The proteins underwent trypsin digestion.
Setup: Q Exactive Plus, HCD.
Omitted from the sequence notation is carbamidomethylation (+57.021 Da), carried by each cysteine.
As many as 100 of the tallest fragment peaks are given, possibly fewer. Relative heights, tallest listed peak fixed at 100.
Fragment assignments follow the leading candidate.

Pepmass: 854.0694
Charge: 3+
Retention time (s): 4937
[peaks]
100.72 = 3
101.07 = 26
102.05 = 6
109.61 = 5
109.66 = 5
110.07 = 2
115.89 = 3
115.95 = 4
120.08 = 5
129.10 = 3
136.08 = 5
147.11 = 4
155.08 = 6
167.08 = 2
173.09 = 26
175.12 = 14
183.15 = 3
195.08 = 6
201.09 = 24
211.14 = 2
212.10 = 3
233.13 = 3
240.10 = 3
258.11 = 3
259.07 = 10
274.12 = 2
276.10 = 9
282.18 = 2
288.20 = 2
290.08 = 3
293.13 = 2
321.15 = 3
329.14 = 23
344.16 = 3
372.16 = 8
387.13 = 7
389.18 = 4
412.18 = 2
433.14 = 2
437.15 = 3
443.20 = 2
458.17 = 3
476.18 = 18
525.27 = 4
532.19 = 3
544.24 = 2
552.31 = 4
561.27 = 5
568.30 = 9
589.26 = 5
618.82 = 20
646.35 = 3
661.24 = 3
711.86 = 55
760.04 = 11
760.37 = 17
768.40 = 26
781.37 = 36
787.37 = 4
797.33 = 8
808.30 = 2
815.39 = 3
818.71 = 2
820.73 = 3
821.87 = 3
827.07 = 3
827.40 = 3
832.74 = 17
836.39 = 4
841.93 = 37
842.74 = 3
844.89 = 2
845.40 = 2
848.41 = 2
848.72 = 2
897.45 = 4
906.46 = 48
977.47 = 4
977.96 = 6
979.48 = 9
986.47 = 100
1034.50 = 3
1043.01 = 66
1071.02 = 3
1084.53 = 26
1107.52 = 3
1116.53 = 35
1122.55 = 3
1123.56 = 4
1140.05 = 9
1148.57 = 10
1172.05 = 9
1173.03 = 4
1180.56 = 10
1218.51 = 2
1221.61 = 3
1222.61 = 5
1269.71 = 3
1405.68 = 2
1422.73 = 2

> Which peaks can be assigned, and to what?
175.12 y1; 552.31 y4; 979.48 y8; 568.30 y9²⁺; 618.82 y10²⁺; 711.86 y11²⁺; 841.93 y13²⁺; 906.46 y14²⁺; 986.47 y15²⁺; 1043.01 y16²⁺; 1116.53 y17²⁺; 1180.56 y18²⁺; 787.37 y18³⁺; 201.09 b2; 329.14 b3; 476.18 b4; 589.26 b5; 321.15 y2-NH3; 1405.68 y11-NH3; 897.45 y14-H2O²⁺; 977.47 y15-H2O²⁺; 977.96 y15-NH3²⁺; 1034.50 y16-NH3²⁺; 1084.53 y17-CH4SO²⁺; 1107.52 y17-H2O²⁺; 1148.57 y18-CH4SO²⁺; 1172.05 y18-NH3²⁺; 412.18 b4-CH4SO; 458.17 b4-H2O; 525.27 b5-CH4SO; 173.09 a2; 561.27 a5; 832.74 p-CH4SO³⁺; 212.10 PN internal; 240.10 EQ-H2O internal; 258.11 EQ internal; 274.12 LC internal; 276.10 QM[+15.9949] internal; 290.08 CE internal; 389.18 QM[+15.9949]L internal; 437.15 CEF internal; 101.07 imm Q; 102.05 imm E; 120.08 imm F; 136.08 imm Y

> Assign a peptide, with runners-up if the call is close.
AEQM[+15.9949]LCEFIWTRPNSETIYR (prob. 99%)